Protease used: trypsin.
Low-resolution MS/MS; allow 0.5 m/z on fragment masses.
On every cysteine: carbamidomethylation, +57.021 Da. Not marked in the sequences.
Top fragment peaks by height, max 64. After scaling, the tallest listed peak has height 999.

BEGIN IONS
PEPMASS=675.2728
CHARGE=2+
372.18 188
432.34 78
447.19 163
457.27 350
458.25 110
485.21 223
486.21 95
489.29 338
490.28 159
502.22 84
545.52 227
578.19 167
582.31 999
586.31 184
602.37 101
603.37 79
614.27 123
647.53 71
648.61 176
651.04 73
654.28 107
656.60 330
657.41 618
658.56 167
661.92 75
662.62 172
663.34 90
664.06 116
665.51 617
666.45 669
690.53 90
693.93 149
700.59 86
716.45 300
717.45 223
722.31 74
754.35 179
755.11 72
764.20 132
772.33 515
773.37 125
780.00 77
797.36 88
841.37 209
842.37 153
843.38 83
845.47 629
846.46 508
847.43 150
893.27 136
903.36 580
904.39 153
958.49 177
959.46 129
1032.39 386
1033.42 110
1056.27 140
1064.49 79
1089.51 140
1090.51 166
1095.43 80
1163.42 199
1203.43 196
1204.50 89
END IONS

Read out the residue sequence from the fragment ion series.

The precursor is at m/z 675.2728, its charge is 2+, and its neutral mass is 1348.531 Da.

From a start of water plus a proton (19.018), the y ions read from the C-terminal end:
y? 457.27: +438.25 = a stretch of undetermined residues
y? 586.31: +129.04 = E
y? 657.41: +71.10 = A
y? 772.33: +114.92 = D
y? 903.36: +131.03 = M
y? 1032.39: +129.03 = E
y? 1163.42: +131.03 = M
Subtract the last y ion from the whole peptide (MH+): 186.12 = a gap consistent with W, or A + D, or E + G, or S + V

Reading the b ions from the N-terminus, with a proton (1.007) as the start:
b? 447.19: +446.18 = a stretch of undetermined residues
b? 578.19: +131.00 = M
b? 764.20: +186.01 = a gap consistent with W, or A + D, or E + G, or S + V
b? 893.27: +129.07 = E
b? 1056.27: +163.00 = Y
b? 1203.43: +147.16 = F
From the final b ion to the full peptide (MH+, water subtracted): 128.10 = K/Q

Sequence with mass gaps: <186.12>MEMDAEYF(K/Q).

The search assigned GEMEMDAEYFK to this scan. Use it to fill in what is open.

- GE: calculated 186.064, observed 186.12
Total: 1348.532 Da calculated, 1348.531 Da from the precursor.

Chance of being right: 99%
Fragment matches:
447.19	b4
457.27	y3
458.25	y3 isotope
578.19	b5
582.31	y9++
586.31	y4
657.41	y5
658.56	y5 isotope
666.45	p-H2O++
754.35	y6-H2O
764.20	b7
772.33	y6
773.37	y6 isotope
893.27	b8
903.36	y7
904.39	y7 isotope
1032.39	y8
1033.42	y8 isotope
1056.27	b9
1163.42	y9
1203.43	b10
1204.50	b10 isotope